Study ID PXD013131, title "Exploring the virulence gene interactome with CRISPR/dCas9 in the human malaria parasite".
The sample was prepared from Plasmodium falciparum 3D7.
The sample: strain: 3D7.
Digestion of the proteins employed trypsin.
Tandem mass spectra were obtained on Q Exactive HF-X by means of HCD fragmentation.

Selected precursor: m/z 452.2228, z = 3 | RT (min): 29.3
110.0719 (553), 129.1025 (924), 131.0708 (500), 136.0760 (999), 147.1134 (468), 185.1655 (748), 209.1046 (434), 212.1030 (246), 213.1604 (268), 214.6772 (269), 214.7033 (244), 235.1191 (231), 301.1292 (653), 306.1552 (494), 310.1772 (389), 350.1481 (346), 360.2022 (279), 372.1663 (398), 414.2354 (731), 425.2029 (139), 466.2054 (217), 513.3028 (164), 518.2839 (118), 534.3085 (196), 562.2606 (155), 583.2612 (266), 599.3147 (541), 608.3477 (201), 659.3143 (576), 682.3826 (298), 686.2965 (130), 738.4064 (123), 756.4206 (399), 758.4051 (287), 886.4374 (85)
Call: YHAPNIPHDYK 0.99
Elemental formula: C63H87N17O17
Precursor neutral mass: 1353.647 Da
Residues the ladder does not order: Y1-H2
Interpreted peaks: Imm-H = 110.0719; y1-H2O = 129.1025; Imm-Y = 136.0760; y1 = 147.1134; b2 = 301.1292; internal HAP = 306.1552; y2 = 310.1772; internal PHD = 350.1481; b3 = 372.1663; y3 = 425.2029; y4 = 562.2606; b5 = 583.2612; y5 = 659.3143; y7 = 886.4374